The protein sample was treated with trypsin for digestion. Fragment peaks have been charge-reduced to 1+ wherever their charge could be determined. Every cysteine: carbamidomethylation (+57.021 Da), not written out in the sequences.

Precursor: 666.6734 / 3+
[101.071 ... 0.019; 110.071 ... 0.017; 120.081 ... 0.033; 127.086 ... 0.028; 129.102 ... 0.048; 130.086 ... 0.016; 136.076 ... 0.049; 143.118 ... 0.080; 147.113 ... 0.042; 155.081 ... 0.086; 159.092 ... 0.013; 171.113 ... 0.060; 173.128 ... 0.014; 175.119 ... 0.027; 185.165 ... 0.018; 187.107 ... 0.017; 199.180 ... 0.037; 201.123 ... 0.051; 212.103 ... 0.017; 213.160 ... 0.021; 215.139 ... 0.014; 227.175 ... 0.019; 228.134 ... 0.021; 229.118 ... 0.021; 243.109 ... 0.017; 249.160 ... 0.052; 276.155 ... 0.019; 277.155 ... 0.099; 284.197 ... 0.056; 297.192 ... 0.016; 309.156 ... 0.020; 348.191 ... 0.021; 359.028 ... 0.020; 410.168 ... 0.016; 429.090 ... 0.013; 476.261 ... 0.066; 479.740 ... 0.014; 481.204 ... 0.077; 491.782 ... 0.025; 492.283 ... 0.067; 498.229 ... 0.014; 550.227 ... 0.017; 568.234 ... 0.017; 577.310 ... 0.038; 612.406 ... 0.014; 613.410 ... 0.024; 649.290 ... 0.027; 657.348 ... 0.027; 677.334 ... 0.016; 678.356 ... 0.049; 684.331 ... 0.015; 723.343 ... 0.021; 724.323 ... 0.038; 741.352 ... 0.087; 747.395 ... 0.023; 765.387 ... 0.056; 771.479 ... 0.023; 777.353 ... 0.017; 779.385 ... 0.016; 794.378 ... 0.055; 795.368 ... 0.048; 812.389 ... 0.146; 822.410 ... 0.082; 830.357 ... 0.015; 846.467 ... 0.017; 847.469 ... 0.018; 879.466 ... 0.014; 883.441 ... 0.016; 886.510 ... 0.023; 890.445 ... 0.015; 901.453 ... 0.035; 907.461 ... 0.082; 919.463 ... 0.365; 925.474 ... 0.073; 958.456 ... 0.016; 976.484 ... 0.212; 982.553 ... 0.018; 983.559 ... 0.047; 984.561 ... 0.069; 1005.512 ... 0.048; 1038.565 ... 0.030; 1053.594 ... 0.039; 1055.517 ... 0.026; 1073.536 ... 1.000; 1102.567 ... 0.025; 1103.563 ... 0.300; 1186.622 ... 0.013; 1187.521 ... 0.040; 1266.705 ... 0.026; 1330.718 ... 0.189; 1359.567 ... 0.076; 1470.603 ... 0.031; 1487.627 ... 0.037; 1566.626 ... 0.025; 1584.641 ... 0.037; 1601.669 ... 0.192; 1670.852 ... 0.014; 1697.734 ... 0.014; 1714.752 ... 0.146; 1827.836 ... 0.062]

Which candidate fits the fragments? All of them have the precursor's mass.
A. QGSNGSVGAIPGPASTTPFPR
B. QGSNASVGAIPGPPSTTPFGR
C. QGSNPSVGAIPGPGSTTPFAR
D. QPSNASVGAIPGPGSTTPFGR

Selected: D, QPSNASVGAIPGPGSTTPFGR. Series b and y, matched ions: 1 for A, 5 for B, 1 for C and 15 for D.

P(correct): 0.99
Fragment assignments:
a(1)+: 101.07
immonium F: 120.08
int. PG-CO: 127.09
int. PG: 155.08
y(1)+: 175.12
int. SV: 187.11
int. GPG: 212.10
int. VGA: 228.13
int. PGPG: 309.16
b(4)-NH3+: 410.17
y(4)+: 476.26
y(10)-H2O++: 479.74
b(5)-NH3+: 481.20
b(5)+: 498.23
b(6)-NH3+: 568.23
y(5)+: 577.31
y(6)+: 678.36
b(7)+: 684.33
b(8)-H2O+: 723.34
b(8)-NH3+: 724.32
b(8)+: 741.35
y(7)+: 765.39
b(9)-H2O+: 794.38
b(9)-NH3+: 795.37
b(9)+: 812.39
y(8)+: 822.41
y(9)-H2O+: 901.45
b(10)-H2O+: 907.46
y(9)+: 919.46
b(10)+: 925.47
y(10)+: 976.48
y(11)-H2O+: 1055.52
y(11)+: 1073.54
y(12)+: 1186.62